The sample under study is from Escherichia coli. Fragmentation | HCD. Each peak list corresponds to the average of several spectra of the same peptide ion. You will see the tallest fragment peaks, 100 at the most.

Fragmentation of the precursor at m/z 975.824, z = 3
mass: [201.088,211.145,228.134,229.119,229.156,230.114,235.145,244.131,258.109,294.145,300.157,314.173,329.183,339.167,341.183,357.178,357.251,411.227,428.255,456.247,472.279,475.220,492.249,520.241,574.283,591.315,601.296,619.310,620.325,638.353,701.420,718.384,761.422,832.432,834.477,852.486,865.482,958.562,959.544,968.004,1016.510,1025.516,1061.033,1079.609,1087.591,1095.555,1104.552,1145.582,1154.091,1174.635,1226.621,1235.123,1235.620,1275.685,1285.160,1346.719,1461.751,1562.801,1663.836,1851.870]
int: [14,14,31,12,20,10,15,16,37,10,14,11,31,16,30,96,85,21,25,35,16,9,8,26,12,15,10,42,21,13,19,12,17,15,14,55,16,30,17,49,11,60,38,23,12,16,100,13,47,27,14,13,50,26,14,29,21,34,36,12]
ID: VGAEVYVSAN[+0.9840]GTLTTDATSEGTVTKDPLK, confident
Modifications: deamidation on N10
Intensity explained: 78%
Labelled peaks: y3 at 357.25, y4 at 472.28, y6 at 701.42, y9 at 958.56, y10 at 1087.59, y11 at 1174.64, y12 at 1275.69, y12++ at 638.35, y13 at 1346.72, y14 at 1461.75, y15 at 1562.80, y16 at 1663.84, y16++ at 832.43, y19++ at 968.00, y20++ at 1025.52, y21++ at 1061.03, y22++ at 1104.55, y23++ at 1154.09, y24++ at 1235.62, b3 at 228.13, b4 at 357.18, b5 at 456.25, b6 at 619.31, b7 at 718.38, y20-H2O++ at 1016.51, y22-H2O++ at 1095.56, y23-NH3++ at 1145.58, y24-H2O++ at 1226.62, b4-H2O at 339.17, b6-H2O at 601.30, a4 at 329.18, a5 at 428.26, a6 at 591.32, int. AE at 201.09, int. PL at 211.15, int. EV at 229.12, int. KD at 244.13, int. GAE at 258.11, int. AEV at 300.16, int. KDP at 341.18